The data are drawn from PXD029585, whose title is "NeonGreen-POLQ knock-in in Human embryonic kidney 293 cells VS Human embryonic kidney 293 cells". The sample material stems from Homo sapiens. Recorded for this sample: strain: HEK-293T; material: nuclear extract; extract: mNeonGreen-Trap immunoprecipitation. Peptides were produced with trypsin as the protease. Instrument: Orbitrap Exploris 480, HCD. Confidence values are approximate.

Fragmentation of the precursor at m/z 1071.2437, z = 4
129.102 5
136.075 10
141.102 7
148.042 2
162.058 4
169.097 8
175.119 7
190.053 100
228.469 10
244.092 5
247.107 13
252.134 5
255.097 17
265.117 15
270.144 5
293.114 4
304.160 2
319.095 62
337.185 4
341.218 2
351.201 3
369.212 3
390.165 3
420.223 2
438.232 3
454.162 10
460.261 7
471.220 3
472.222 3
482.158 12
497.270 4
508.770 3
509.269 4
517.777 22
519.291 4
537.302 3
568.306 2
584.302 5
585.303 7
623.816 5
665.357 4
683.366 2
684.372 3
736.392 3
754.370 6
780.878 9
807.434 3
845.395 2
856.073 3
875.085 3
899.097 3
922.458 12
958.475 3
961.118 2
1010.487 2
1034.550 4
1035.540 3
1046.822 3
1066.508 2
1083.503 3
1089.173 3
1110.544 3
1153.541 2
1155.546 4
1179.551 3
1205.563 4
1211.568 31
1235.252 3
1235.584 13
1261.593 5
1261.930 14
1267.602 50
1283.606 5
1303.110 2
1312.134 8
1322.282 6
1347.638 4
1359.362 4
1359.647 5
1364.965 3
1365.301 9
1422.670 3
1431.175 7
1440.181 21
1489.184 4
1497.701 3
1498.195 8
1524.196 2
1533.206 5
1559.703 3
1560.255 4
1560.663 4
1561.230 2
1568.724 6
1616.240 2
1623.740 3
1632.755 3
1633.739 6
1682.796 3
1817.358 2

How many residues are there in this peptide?
A total of 40 residues.

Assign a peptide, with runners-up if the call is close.
[+42.0106]-M[+15.9949]EYPAPATVQAADGGAAGPYSSSELLEGQEPDGVRFDRER (99%)

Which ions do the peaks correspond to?
190.053 b1; 319.095 b2; 1267.602 y37+++; 1211.568 y35+++; 517.777 y8++; 1440.181 y27++; 255.097 b2-CH4SO; 265.117 int. EY-CO; 482.158 b3; 136.075 imm(Y); 454.162 a3; 1365.301 y39+++ isotope; 780.878 y13++; 169.097 int. PA; 1498.195 y28++ isotope; 175.119 y1; 1431.175 y27-H2O++; 460.261 y3; 141.102 int. PA-CO; 1568.724 y30++; 1533.206 y29++; 1283.606 y22++; 623.816 y10++; 244.092 int. ADG; 252.134 int. PAT-H2O; 270.144 int. PAT; 162.058 a1; 1489.184 y28-NH3++; 293.114 int. EY; 497.270 int. PATVQ; 337.185 int. PAPA; 1347.638 y24++; 1034.550 y8; 509.269 y8-NH3++; 1155.546 y33+++; 537.302 int. PAPATV; 1632.755 y31++; 508.770 y8-H2O++; 856.073 y22+++; 1497.701 y28++; 875.085 y23+++; 1623.740 y31-H2O++; 390.165 int. EYP; 438.232 int. PAPAT; 1364.965 y39+++; 1235.252 y36+++; 369.212 int. PATV; 958.475 y16++; 1524.196 y29-H2O++; 1303.110 y23-H2O++; 1153.541 y20++; 304.160 y2; 845.395 y14++; 568.306 int. PATVQA; 1066.508 y18++

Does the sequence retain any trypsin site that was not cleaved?
2 altogether: after R35 and R38.

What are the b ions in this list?
b1, b2 and b3.